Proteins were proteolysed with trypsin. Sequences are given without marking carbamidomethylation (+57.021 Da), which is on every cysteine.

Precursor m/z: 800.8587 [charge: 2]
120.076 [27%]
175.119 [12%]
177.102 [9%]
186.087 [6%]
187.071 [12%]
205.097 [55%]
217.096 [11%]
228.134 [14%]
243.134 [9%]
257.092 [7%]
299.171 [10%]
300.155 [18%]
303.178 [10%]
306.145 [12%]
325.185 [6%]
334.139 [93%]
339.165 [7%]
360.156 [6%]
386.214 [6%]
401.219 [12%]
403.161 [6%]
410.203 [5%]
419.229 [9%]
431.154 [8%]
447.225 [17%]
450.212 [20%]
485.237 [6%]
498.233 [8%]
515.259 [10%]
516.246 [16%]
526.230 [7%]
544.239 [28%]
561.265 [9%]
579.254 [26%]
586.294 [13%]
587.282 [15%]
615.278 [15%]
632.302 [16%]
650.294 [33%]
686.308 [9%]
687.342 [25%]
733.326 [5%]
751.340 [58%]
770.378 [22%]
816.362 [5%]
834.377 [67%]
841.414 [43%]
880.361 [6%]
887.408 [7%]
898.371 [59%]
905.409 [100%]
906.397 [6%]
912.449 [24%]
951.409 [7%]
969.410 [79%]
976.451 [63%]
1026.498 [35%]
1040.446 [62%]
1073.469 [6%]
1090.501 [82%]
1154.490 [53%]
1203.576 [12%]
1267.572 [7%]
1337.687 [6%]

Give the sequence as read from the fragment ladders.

Precursor neutral mass is 1599.703 Da (m/z 800.8587, charge state 2+).

We read the y series from the C-terminus, starting from water plus a proton (19.018):
y1 175.119: +156.101 = R
y2 303.178: +128.059 = Q
y3 450.212: +147.034 = M(+15.99)
y4 579.254: +129.042 = E
y5 650.294: +71.040 = A
y6 751.340: +101.046 = T
y7 898.371: +147.031 = M(+15.99)
y8 969.410: +71.039 = A
y9 1040.446: +71.036 = A
y10 1154.490: +114.044 = N
y11 1267.572: +113.082 = L/I
MH+ - last y ion: 333.14 = a gap (could be F + W, in either order)

Here is the b series, read from the N-terminus and starting from a proton (1.007):
b2 205.097: +204.090 = a gap (could be F + G, in either order)
b3 334.139: +129.042 = E
b4 447.225: +113.086 = L/I
b5 561.265: +114.040 = N
b6 632.302: +71.037 = A

The steps fix [204.090]ELNAAM[Oxidation]TAEM[Oxidation]QR, where a mass stands for residues that they leave open. I and L are not distinguished.

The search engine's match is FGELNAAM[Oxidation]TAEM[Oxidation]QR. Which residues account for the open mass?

- FG: calculated 204.090, observed 204.090
Calculated mass 1599.702 Da; observed 1599.703 Da.

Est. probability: 0.99
Labelled peaks: y1 = 175.119, a2 = 177.102, internal-NA = 186.087, internal-GE = 187.071, b2 = 205.097, internal-LN = 228.134, internal-EL = 243.134, internal-LNA = 299.171, internal-GEL = 300.155, y2 = 303.178, a3 = 306.145, b3 = 334.139, y3-CH4SO = 386.214, a4 = 419.229, b4 = 447.225, y3 = 450.212, y4-CH4SO = 515.259, b5-NH3 = 544.239, b5 = 561.265, y4 = 579.254, y5-CH4SO = 586.294, b6-NH3 = 615.278, b6 = 632.302, y5 = 650.294, b7-NH3 = 686.308, y6-CH4SO = 687.342, y6-H2O = 733.326, y6 = 751.340, y7-CH4SO = 834.377, y7-H2O = 880.361, y7 = 898.371, y8-CH4SO = 905.409, y8 = 969.410, y9-CH4SO = 976.451, y9 = 1040.446, y10 = 1154.490, y11-CH4SO = 1203.576, y11 = 1267.572